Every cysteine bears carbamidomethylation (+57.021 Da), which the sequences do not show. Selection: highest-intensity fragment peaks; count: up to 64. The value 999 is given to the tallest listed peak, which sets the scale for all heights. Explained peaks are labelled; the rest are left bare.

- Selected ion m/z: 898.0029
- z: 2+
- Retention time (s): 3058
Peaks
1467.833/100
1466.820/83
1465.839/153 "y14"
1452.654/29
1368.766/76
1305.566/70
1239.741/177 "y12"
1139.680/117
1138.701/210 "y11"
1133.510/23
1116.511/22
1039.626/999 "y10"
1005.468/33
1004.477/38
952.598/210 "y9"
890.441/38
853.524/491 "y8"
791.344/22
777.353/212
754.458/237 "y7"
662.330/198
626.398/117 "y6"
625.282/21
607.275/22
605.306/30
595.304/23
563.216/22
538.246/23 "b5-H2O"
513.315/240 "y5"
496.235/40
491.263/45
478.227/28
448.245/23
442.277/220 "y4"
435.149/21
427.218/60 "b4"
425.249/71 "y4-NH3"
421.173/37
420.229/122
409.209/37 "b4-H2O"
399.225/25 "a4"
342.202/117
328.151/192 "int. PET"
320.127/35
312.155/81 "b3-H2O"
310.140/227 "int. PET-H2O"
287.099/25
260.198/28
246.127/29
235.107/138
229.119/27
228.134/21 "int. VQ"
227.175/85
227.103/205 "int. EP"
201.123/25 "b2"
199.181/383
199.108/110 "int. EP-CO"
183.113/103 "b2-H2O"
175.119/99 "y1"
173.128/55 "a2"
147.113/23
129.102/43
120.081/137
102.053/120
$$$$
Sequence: LSEPETVSVVQIAPAVR - 0.99
Mods: none
Elemental formula: C79H135N21O26
Mass error: +1.4 ppm
Matched intensity: 62%
Cleavages seen: 13 of 16
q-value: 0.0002
Neutral mass: 1793.991 Da
Further peaks fit a co-eluting peptide: IIDFGDENIDGNACLK (2+, m/z 897.42): y1 (147.113) | b2 (227.175) | y2 (260.198) | b3 (342.202) | y3 (420.229) | y4 (491.263) | y5 (605.306) | y6 (662.330) | y7 (777.353) | y8 (890.441) | y9 (1004.477) | y12 (1305.566)

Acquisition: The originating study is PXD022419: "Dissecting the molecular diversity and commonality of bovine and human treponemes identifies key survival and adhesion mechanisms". Sample details: organism: Treponema pedis; material: cell pellet. Digestion protease: trypsin. Note that the instrument was Q Exactive.